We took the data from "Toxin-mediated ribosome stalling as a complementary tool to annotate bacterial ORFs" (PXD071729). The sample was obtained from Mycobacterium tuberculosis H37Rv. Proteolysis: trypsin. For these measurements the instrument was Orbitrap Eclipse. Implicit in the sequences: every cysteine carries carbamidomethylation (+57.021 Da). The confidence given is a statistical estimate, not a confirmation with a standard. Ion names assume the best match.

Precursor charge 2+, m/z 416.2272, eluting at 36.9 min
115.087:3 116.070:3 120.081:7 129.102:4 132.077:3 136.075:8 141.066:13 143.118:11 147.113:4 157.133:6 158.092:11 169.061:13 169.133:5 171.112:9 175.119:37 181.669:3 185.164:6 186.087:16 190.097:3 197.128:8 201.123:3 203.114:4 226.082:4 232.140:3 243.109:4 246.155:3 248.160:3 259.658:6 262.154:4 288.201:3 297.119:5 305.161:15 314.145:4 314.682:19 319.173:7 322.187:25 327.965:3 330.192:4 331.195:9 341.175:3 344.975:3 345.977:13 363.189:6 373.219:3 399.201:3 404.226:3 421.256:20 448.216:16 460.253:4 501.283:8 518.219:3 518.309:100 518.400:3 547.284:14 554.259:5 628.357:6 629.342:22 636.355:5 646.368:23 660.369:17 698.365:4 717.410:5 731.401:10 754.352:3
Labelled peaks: 175.119 -> y1 +R; 322.187 -> y2 +F; 421.256 -> y3 +V; 518.309 -> y4 +P; 259.658 -> y4²⁺; 646.368 -> y5 +Q; 186.087 -> b2 +AN; 314.145 -> b3 +Q; 305.161 -> y2-NH3; 404.226 -> y3-NH3; 501.283 -> y4-NH3; 629.342 -> y5-NH3; 169.061 -> b2-NH3; 297.119 -> b3-NH3; 158.092 -> a2; 169.133 -> internal PV-CO; 197.128 -> internal PV; 243.109 -> internal NQ; 120.081 -> Imm-F
Leading candidate: ANQPVFR
ID confidence: confident
Modified residues: none
Molecular formula: C37H58N12O10
Intensity explained: 55%
Protein: Steroid C26-monooxygenase (cyp142, P9WPL5)
Location: 29-35
Organism: Mycobacterium tuberculosis
Order taken from the database: A1-N2
Probably co-isolated: VALVEGSR/2 at m/z 415.74, with 171.112 -> b2; 319.173 -> y3; 448.216 -> y4; 547.284 -> y5; 660.369 -> y6; 731.401 -> y7